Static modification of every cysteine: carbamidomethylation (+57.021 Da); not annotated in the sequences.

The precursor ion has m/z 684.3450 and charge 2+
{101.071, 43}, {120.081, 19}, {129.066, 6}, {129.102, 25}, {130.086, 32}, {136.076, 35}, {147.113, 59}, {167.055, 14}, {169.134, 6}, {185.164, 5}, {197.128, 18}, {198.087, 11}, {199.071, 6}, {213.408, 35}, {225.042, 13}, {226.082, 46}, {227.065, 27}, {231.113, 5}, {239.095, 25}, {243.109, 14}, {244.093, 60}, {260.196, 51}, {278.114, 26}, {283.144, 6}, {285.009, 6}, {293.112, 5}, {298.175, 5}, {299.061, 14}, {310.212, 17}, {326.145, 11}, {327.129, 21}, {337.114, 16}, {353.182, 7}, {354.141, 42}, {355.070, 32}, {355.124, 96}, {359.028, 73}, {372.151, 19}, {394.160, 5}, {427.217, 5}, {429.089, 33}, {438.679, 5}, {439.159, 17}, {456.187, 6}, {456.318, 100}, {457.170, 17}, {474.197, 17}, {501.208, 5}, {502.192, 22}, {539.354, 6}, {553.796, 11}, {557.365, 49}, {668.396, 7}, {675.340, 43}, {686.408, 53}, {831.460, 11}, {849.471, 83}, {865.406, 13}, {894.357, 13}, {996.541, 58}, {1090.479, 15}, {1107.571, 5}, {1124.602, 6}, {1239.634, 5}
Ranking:
#1 QN[+0.9840]QFYETPVIK - highly likely
Modifications: deamidation on N2
Elemental formula: C63H94N14O20
Theoretical neutral mass: 1366.6769 Da
Mass error: -1.0 ppm
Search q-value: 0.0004
Species: Mus musculus
Observed mass: 1366.675 Da
Order not fixed by the main ion series: P8-V9
Labelled peaks: y1 at 147.113, y2 at 260.196, y4 at 456.318, y5 at 557.365, y6 at 686.408, y7 at 849.471, y8 at 996.541, y9 at 1124.602, y10 at 1239.634, b2 at 244.093, b3 at 372.151, y1-H2O at 129.102, y1-NH3 at 130.086, y5-H2O at 539.354, y6-H2O at 668.396, y7-H2O at 831.460, y9-NH3 at 1107.571, y9-H2O^2 at 553.796, b2-H2O at 226.082, b2-NH3 at 227.065, b3-H2O at 354.141, b3-NH3 at 355.124, b4-H2O at 501.208, b4-NH3 at 502.192, b7-H2O at 894.357, b9-H2O at 1090.479, a1 at 101.071, parent-H2O^2 at 675.340, internal PV-CO at 169.134, internal PV at 197.128, internal YE at 293.112, internal TPV at 298.175, internal PVI at 310.212, internal YET at 394.160, internal ETPV at 427.217, imm(F) at 120.081, imm(Y) at 136.076

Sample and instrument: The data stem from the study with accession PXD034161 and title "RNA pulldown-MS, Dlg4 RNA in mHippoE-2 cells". Organism: Mus musculus. Sample conditions: strain: mHippoE-2; material: hippocampal cell line lysate; extract: RNA pulldown, streptavidin-agarose, biotin elution. Digestion protease: trypsin. Instrument | Q Exactive HF.